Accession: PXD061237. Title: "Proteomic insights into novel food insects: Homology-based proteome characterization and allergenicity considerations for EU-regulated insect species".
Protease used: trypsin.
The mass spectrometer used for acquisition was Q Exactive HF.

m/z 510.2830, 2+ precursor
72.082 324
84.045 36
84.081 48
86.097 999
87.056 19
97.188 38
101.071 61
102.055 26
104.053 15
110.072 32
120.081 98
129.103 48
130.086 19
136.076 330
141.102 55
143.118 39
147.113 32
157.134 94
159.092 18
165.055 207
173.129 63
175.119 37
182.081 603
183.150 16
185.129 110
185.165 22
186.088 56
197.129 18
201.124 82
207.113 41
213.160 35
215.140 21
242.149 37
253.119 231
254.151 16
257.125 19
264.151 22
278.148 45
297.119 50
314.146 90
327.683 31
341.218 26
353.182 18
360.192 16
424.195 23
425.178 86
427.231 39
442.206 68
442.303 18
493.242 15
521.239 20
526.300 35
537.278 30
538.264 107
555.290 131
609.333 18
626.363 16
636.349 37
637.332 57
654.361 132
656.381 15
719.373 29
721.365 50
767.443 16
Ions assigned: 86.097 = imm. L/I, 182.081 = y1, 136.076 = imm. Y, 72.082 = imm. V, 253.119 = y2, 654.361 = b6, 555.290 = b5, 185.129 = int LA, 538.264 = b5-NH3, 157.134 = int LA-CO, 314.146 = b3, 425.178 = b4-NH3, 442.206 = b4, 101.071 = a1, 637.332 = b6-NH3, 186.088 = b2, 297.119 = b3-NH3, 427.231 = int GQQL, 636.349 = b6-H2O, 242.149 = int QL, 84.045 = imm. Q-NH3, 213.160 = int LV, 537.278 = b5-H2O, 341.218 = int QLV, 424.195 = b4-H2O, 185.165 = int LV-CO, 257.125 = int QQ, 626.363 = a6, 767.443 = b7
Proposed peptides:
#1 QGQQLVLAY (99%)
PTMs: none; Elemental formula: C46H74N12O14; Precursor error: +6.6 ppm; Explained intensity: 75%; Cleavages seen: 7 of 8; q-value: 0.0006; Protein: Vitellogenin B (A0A4Y5R7W2); Protein positions: 1156-1164; Measured neutral mass: 1018.551 Da; Order not fixed by the main ion series: Q1-G2